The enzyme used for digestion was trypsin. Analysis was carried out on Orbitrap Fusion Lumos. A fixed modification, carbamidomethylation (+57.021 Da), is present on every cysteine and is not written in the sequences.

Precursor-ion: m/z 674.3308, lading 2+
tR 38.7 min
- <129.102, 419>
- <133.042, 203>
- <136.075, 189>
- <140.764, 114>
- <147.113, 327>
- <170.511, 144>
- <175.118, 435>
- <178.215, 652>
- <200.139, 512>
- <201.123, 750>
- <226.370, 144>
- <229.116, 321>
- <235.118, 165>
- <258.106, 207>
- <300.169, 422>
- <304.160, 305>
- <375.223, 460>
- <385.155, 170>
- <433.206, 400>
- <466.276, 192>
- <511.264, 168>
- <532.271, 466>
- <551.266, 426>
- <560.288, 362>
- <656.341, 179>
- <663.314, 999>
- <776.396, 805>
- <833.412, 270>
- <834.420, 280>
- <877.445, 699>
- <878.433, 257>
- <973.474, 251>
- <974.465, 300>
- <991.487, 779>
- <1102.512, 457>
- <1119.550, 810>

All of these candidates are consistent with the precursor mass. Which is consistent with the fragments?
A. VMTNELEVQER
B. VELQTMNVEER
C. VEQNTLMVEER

Best fit: C
A count of matched b and y ions gives 2 for A, 6 for B and 10 for C.

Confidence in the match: 0.99
Assignments:
175.118 → y1
201.123 → a2
229.116 → b2
258.106 → internal-EQ
304.160 → y2
433.206 → y3
532.271 → y4
551.266 → y9-18^2+
663.314 → y5
776.396 → y6
877.445 → y7
973.474 → y8-18
974.465 → y8-17
991.487 → y8
1102.512 → y9-17
1119.550 → y9